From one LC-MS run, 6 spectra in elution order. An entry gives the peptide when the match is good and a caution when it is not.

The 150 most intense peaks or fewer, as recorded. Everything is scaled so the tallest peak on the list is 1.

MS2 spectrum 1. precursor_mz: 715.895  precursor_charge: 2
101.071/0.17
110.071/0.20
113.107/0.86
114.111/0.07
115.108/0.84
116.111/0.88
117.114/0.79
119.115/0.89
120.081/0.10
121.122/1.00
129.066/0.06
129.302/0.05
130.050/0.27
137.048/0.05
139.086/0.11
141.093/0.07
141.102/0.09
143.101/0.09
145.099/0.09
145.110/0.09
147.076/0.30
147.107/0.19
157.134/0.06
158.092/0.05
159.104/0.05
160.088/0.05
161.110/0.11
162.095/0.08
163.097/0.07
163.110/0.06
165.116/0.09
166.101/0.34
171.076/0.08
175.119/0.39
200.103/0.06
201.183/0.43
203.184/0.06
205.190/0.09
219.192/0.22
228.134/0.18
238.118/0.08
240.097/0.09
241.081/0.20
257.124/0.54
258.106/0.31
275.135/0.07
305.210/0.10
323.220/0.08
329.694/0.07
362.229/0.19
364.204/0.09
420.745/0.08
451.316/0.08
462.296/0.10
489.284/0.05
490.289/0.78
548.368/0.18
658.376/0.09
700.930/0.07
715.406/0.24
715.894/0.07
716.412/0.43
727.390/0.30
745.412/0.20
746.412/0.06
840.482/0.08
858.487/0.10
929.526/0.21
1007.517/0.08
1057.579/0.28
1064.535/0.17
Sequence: (+304.21)-GQPASLAQVQQ (prob. 98%)
Modified residues: an iTRAQ 8-plex tag on the N-terminus
Identified fragments: reporter ion at 121.122 | reporter ion at 119.115 | reporter ion at 116.111 | reporter ion at 113.107 | reporter ion at 115.108 | reporter ion at 117.114 | b2 at 490.289 | y2-H2O at 257.124 | y2-NH3 at 258.106 | b5-H2O at 727.390 | y1 at 147.076 | b8 at 1057.579 | y1-NH3 at 130.050 | b7 at 929.526 | b5 at 745.412 | b1 at 362.229 | Q immonium at 101.071 | intact tag at 305.210 | b6 at 858.487 | a2 at 462.296 | b4 at 658.376 | b6-H2O at 840.482 | precursor++ at 715.894 | y2 at 275.135 | reporter ion at 114.111 | b5 M+1 at 746.412 | y1-H2O at 129.066

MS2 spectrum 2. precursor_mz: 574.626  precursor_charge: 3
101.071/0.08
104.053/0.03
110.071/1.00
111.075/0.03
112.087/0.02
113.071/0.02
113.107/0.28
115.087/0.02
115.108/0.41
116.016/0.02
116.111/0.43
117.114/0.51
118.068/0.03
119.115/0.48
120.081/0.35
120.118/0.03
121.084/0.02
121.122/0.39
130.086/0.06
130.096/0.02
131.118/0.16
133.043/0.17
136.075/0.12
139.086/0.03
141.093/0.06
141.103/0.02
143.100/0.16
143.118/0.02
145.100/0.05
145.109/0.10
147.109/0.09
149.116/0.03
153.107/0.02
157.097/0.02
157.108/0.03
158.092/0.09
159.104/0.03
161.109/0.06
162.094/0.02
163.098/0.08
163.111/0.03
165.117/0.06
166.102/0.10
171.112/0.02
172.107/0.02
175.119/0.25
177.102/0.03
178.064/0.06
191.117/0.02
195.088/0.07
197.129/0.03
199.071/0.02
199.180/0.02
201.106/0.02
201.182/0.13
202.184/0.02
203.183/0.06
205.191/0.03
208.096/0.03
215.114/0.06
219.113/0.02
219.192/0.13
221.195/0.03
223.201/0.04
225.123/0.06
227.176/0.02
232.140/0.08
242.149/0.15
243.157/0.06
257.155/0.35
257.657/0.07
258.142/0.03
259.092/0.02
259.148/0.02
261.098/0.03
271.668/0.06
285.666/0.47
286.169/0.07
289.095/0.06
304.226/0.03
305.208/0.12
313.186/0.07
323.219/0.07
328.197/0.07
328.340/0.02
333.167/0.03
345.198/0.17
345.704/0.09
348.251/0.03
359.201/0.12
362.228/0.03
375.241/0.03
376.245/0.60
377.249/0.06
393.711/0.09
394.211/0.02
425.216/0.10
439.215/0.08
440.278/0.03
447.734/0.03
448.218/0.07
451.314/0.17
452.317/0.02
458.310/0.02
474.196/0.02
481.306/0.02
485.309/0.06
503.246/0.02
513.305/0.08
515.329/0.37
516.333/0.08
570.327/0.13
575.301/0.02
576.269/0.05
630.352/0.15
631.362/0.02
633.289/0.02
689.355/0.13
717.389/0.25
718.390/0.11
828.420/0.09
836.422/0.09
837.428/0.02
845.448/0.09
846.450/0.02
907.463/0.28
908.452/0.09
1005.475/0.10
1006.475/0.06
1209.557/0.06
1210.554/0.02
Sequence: none found

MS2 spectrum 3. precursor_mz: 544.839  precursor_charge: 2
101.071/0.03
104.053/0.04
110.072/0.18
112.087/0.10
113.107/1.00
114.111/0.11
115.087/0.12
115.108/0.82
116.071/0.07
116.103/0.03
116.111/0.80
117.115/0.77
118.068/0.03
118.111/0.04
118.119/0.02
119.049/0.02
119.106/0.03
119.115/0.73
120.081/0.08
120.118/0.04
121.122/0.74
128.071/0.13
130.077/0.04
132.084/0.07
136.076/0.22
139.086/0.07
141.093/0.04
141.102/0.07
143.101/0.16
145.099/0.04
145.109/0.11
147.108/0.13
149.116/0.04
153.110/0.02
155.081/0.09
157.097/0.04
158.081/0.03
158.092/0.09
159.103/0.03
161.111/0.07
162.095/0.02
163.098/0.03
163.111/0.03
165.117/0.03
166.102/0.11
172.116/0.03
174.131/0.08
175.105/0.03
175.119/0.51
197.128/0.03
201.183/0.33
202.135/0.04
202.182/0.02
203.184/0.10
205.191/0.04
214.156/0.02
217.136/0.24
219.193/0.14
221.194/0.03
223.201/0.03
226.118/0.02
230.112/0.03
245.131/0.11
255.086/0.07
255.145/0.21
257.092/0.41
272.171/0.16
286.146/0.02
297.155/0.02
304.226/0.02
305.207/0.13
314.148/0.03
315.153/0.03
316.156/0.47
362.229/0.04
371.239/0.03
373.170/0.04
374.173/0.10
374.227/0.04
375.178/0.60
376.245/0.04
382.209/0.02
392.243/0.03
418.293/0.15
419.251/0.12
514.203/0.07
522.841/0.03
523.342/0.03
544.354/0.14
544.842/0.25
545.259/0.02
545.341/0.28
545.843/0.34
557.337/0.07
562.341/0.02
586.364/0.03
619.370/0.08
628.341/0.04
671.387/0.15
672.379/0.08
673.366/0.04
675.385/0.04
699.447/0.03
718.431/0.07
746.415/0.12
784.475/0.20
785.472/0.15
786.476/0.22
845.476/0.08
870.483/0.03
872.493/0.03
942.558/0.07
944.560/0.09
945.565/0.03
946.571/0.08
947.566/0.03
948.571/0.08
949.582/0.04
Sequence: (+304.21)-INSVVPR (prob. 70%)
Identified fragments: reporter ion at 113.107 | reporter ion at 115.108 | reporter ion at 116.111 | reporter ion at 117.115 | reporter ion at 121.122 | reporter ion at 119.115 | y1 at 175.119 | precursor++ M+2 at 545.843 | precursor++ M+1 at 545.341 | precursor++ at 544.842 | y2-NH3 at 255.145 | y2 at 272.171 | b1 at 418.293 | y6 at 671.387 | reporter ion at 114.111 | R-NH3 immonium at 112.087 | y1-NH3 at 158.092 | b3 at 619.370 | b4 at 718.431 | y5 at 557.337 | reporter ion at 118.111 | reporter ion at 120.118 | reporter ion at 116.103 | y3 at 371.239 | reporter ion at 119.106 | reporter ion at 118.119

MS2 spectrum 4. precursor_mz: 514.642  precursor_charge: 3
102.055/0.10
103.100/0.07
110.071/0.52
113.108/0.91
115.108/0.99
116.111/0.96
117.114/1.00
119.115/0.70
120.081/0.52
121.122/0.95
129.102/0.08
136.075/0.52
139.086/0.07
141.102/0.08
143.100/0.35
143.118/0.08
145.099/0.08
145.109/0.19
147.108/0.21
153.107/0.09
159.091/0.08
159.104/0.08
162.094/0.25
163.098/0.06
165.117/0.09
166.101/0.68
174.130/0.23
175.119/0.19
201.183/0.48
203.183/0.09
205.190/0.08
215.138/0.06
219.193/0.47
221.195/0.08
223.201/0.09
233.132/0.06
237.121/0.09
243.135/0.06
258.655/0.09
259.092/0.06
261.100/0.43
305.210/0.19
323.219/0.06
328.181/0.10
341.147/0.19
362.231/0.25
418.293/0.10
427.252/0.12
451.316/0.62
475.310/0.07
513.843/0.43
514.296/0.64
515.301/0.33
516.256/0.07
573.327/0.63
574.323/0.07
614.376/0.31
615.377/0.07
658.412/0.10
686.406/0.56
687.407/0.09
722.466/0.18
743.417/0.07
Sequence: none found

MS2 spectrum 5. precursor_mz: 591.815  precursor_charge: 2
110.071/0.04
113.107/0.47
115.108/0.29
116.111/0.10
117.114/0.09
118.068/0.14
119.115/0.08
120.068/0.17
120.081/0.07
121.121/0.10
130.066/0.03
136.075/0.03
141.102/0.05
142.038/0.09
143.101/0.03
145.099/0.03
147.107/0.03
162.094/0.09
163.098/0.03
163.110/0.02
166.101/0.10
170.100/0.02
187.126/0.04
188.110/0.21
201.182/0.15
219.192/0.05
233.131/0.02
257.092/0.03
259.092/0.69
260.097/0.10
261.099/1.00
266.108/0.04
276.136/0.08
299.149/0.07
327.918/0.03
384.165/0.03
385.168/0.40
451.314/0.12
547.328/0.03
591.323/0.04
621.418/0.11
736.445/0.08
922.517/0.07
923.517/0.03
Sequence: unassigned

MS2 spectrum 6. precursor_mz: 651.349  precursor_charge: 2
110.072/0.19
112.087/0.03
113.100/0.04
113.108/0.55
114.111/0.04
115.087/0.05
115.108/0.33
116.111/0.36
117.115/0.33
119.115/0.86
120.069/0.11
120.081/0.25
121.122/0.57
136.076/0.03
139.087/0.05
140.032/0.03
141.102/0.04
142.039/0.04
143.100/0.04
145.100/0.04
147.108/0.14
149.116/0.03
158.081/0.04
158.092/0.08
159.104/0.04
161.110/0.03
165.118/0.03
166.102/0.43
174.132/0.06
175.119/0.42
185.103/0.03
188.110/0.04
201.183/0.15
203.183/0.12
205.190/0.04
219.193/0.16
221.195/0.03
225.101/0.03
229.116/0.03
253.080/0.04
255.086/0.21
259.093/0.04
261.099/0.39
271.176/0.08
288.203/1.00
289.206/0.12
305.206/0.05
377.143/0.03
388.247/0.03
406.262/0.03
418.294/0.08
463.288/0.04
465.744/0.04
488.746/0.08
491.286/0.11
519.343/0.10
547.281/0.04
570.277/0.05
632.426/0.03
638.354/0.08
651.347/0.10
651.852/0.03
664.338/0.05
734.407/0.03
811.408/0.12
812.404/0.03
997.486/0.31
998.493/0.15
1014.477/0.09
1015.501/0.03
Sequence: unknown

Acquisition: Proteins were digested with trypsin. The spectra were recorded on Q Exactive.